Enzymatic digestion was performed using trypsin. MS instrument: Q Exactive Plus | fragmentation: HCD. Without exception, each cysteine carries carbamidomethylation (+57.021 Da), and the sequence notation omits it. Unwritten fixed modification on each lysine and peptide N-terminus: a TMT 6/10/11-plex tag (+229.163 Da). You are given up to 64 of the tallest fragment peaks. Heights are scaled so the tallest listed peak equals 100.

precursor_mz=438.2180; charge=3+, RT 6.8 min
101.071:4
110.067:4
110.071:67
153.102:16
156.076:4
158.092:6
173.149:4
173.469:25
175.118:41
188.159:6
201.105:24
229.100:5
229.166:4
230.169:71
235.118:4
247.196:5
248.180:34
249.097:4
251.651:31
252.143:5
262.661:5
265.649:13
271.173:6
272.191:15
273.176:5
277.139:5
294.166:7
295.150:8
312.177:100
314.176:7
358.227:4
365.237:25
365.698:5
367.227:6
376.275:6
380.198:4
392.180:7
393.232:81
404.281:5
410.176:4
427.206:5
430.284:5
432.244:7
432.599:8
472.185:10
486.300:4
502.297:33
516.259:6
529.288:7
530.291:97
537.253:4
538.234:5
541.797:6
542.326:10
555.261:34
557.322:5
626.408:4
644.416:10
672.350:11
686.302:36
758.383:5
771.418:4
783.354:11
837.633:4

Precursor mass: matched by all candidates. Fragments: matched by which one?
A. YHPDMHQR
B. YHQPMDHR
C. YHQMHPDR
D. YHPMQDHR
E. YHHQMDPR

Choice D, YHPMQDHR. The matched b and y ions number 8 for A, 8 for B, 6 for C, 12 for D and 6 for E.

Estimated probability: 99%
Assigned peaks: y1 = 175.12; y2 = 312.18; y3 = 427.21; y4 = 555.26; y5 = 686.30; y6 = 783.35; y6++ = 392.18; b1 = 393.23; b2 = 530.29; b2++ = 265.65; b3++ = 314.18; b4 = 758.38; y1-NH3 = 158.09; y2-H2O = 294.17; y2-NH3 = 295.15; y3-NH3 = 410.18; y4-H2O = 537.25; y4-NH3 = 538.23; a1 = 365.24; a2 = 502.30; int PM-CO = 201.11; int PM = 229.10; int HP = 235.12; int PMQD = 472.19; Q immonium = 101.07; H immonium = 110.07; cleaved tag = 230.17